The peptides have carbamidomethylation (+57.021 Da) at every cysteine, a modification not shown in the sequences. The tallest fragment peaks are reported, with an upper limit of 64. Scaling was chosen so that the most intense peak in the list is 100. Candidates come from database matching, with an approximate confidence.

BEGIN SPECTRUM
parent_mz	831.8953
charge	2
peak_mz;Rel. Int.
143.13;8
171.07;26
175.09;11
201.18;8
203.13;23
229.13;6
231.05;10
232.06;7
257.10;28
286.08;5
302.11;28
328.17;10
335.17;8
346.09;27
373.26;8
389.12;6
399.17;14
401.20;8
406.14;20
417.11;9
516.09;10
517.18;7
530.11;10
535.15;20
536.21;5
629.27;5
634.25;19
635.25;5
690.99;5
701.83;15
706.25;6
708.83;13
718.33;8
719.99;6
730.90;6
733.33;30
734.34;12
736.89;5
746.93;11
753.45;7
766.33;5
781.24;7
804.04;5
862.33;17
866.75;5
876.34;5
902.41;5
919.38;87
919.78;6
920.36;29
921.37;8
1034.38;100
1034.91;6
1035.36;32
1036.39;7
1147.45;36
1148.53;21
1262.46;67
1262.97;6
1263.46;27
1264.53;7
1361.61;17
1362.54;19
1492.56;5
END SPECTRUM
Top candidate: VAMVDIDGEVVEACR
Assignment confidence: very high
Runners-up: -
PTMs: only the fixed ones; Formula: C68H115N19O25S2; Calculated mass: 1661.7753 Da; Precursor error: +0.5 ppm; Explained intensity: 59%; Bonds covered: 13 of 14; Source protein: Polyamine aminopropyltransferase (speE, Q117N7); Residues: 109-123; Species: Trichodesmium erythraeum
Peaks accounted for:
mz,ion
143.13,a(2)
171.07,b(2)
175.09,y(1)
302.11,b(3)
335.17,y(2)
373.26,a(4)
389.12,y(3)-NH3
401.20,b(4)
406.14,y(3)
516.09,b(5)
535.15,y(4)
536.21,y(4) iso1
629.27,b(6)
634.25,y(5)
635.25,y(5) iso1
733.33,y(6)
734.34,y(6) iso1
746.93,y(13)++
862.33,y(7)
919.38,y(8)
1034.38,y(9)
1147.45,y(10)
1148.53,y(10) iso1
1262.46,y(11)
1361.61,y(12)
1492.56,y(13)

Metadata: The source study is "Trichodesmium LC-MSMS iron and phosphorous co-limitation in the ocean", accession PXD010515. Sampled organism(s): Trichodesmium erythraeum IMS101. Sample conditions: strain: IMS101. Proteolysis was carried out with trypsin. The instrument was Orbitrap Fusion. Fragment masses are of low resolution, good to about 0.5 m/z.